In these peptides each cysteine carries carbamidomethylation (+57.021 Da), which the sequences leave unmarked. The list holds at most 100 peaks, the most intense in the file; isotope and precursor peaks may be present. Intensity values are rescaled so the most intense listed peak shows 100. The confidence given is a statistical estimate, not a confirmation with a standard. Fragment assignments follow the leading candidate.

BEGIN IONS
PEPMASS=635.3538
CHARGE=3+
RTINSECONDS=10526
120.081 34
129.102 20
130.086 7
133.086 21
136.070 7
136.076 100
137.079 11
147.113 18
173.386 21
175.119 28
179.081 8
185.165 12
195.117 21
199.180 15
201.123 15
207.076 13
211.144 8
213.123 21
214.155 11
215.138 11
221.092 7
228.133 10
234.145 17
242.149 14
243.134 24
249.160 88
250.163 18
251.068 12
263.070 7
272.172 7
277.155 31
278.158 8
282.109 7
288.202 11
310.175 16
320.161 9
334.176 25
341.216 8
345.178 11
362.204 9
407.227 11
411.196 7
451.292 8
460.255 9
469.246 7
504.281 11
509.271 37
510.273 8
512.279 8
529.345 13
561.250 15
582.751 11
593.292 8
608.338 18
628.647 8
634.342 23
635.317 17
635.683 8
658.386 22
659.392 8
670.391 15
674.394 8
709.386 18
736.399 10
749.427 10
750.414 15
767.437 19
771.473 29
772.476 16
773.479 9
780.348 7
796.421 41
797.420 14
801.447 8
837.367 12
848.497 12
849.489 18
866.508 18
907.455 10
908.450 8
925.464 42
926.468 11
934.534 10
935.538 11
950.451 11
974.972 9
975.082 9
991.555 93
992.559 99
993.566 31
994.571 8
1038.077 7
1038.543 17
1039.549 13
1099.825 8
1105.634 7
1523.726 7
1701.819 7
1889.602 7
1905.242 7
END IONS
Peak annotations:
147.113: y1
234.145: y2
362.204: y3
509.271: y4
608.338: y5
709.386: y6
796.421: y7
925.464: y8
1038.543: y9
242.149: b2
767.437: b8
866.508: b9
129.102: y1-18
130.086: y1-17
345.178: y3-17
907.455: y8-18
451.292: b4-17
749.427: b8-18
750.414: b8-17
848.497: b9-18
849.489: b9-17
214.155: a2
341.216: int LIN
120.081: imm(F)
510.273: y4+i
797.420: y7+i
926.468: y8+i
1039.549: y9+i
Interpretation: QILINAGGVLESTVFQSK - 99%
Formula: C85H142N22O27 | Monoisotopic mass: 1903.0415 Da | Bond coverage: 11 of 17 | Precursor neutral mass: 1903.040 Da | Stretches of unproven order: Q1-I2, L3-G8
Probably mixed in: YLGYLEQLLR (2+), giving y1 175.119, b2 277.155, y2 288.202, b3 334.176, y4 529.345, y5 658.386, y6 771.473, y7 934.534, y8 991.555

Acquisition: Enzymatic digestion was performed using trypsin. Acquired on Orbitrap Fusion with HCD.